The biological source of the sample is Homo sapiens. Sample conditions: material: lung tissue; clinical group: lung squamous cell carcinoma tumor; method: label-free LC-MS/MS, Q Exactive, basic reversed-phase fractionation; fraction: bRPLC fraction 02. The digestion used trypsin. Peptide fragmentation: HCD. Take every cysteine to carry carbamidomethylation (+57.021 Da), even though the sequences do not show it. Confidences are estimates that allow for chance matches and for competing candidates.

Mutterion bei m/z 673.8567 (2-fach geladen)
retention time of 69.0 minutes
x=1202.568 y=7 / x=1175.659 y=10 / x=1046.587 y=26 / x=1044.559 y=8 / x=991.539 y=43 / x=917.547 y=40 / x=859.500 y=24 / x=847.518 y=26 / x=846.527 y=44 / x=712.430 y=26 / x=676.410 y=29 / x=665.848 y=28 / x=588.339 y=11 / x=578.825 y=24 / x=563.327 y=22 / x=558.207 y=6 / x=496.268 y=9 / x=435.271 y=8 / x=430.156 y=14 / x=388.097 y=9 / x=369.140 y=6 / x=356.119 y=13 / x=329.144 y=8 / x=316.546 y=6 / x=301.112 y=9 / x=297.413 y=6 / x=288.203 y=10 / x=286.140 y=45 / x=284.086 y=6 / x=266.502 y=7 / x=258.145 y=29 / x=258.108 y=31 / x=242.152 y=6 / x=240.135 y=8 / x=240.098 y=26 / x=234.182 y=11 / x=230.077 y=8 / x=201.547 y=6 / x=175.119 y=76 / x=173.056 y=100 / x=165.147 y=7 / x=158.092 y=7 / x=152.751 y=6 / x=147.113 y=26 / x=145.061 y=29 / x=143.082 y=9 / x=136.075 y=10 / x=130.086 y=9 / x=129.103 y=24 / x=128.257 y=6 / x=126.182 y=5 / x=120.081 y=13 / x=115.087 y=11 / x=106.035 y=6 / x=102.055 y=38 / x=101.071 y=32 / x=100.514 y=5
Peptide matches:
* (carb)-EQEAGLLQFLR [99%]
Modifications: carbamylation on the N-terminus
Monoisotopic mass: 1345.6990 Da
Matched intensity: 56%
Cleavages seen: 10 of 10
Protein match: Hsp70-binding protein 1 (HSPBP1, Q9NZL4)
Precursor neutral mass: 1345.699 Da
Fragment ions: imm Q = 101.071; imm E = 102.055; imm F = 120.081; a1 = 145.061; y1-NH3 = 158.092; b1 = 173.056; y1 = 175.119; int QE-H2O = 240.098; int QE = 258.108; b2-NH3 = 284.086; y2 = 288.203; b2 = 301.112; int QEA = 329.144; b3 = 430.156; y3 = 435.271; b5 = 558.207; y4 = 563.327; y10-H2O(2+) = 578.825; y5 = 676.410; y7 = 846.527; y8 = 917.547; y9 = 1046.587